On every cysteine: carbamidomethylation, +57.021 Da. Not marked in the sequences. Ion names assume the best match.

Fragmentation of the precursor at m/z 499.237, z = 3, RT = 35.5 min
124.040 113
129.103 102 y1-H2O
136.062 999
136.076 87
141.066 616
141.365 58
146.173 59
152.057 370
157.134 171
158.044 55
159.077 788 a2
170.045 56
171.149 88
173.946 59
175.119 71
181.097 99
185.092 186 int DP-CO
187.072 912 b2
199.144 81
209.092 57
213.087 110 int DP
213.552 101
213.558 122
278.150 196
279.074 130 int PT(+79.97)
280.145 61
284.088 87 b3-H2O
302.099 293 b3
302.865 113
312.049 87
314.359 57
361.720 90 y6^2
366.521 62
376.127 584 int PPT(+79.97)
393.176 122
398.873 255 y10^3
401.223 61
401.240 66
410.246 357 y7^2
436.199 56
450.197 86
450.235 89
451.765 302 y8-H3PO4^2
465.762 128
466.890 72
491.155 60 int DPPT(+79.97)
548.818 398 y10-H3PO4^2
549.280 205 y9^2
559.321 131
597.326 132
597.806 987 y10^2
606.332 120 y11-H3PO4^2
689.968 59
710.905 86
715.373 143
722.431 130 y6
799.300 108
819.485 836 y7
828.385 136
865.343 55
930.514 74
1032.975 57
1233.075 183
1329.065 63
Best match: GEDPPT(+79.97)PPPRPQK
Assignment confidence: very high
Modified residues: phosphorylation on T6; Theoretical neutral mass: 1494.6868 Da; Intensity explained: 55%; Cleavages seen: 5 of 12; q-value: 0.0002; Source protein: RalBP1-associated Eps domain-containing protein 2 (REPS2, Q8NFH8); Residues: 474-486; Taxon: Homo sapiens; Residues the ladder does not order: G1-E2, P5-T6, P8-K13

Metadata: Species of origin: Homo sapiens. Peptides were generated by digestion with trypsin. Tandem mass spectra were obtained on Q Exactive HF by means of HCD fragmentation.